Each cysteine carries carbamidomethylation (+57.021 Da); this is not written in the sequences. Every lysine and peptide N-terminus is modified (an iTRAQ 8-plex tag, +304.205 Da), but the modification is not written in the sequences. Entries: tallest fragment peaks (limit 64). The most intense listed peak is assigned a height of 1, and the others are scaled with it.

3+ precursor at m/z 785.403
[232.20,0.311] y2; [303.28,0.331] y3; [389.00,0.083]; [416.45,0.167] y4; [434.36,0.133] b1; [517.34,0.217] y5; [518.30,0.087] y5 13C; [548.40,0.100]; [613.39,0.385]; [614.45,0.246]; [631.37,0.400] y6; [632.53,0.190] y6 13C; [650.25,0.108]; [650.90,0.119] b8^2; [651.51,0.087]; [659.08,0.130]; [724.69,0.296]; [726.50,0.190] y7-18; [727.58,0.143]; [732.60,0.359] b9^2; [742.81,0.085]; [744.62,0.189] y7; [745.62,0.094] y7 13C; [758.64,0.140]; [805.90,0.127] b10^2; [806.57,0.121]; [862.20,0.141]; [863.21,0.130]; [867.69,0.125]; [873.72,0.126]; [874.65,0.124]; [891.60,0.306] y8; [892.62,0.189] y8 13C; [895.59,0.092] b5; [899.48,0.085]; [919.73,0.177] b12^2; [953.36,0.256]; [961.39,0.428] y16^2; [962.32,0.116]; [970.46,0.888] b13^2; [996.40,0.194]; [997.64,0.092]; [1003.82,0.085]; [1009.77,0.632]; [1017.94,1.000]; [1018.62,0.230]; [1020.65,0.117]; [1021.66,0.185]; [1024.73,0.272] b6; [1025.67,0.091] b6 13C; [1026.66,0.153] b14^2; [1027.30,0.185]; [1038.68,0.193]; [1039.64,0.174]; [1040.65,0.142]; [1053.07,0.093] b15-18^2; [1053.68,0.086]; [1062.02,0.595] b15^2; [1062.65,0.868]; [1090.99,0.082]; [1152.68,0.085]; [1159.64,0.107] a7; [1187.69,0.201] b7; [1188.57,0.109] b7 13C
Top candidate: EISNFEYLM(diox)FLNTIAGR (confidence 90%)
Mods: dioxidation on M9; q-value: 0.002; Measured neutral mass: 2353.187 Da

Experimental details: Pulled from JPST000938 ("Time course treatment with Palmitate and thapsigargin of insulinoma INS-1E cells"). The sample is from Rattus rattus. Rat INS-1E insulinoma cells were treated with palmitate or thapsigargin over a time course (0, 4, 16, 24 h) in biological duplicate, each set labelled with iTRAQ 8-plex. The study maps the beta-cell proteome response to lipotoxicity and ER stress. Experimental condition: material: INS-1E insulinoma cells; strain: INS-1E. Proteolytic enzyme: trypsin. Acquisition details: instrument LTQ Orbitrap Velos, fragmentation CID. Fragment tolerance: 0.5 m/z.